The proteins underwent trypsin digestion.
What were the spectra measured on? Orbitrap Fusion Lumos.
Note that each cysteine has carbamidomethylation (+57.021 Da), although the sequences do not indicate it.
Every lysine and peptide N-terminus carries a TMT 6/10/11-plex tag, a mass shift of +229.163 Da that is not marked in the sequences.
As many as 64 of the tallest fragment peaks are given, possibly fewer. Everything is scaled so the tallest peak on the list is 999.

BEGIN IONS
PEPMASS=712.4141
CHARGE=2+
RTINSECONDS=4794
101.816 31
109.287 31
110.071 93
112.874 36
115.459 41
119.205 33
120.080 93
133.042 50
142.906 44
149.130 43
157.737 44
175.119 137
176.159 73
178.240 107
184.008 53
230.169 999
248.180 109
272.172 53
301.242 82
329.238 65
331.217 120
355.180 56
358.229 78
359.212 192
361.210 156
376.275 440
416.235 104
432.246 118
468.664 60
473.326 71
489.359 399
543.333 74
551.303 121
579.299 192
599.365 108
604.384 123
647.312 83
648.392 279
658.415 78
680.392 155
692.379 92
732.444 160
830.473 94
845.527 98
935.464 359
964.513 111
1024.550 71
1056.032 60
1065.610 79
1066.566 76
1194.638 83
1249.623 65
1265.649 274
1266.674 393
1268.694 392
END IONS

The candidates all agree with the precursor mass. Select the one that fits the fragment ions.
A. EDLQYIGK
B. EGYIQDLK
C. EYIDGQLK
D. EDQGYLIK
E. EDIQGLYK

B, EGYIQDLK.

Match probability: 99%
Assignments: cleaved tag (230.169); y1 (376.275); y2 (489.359); b6 (935.464); b1 (359.212); b3 (579.299); y4 (732.444); y3 (604.384); a3 (551.303); a1 (331.217); b2 (416.235); y5 (845.527); b4 (692.379); y7 (1065.610)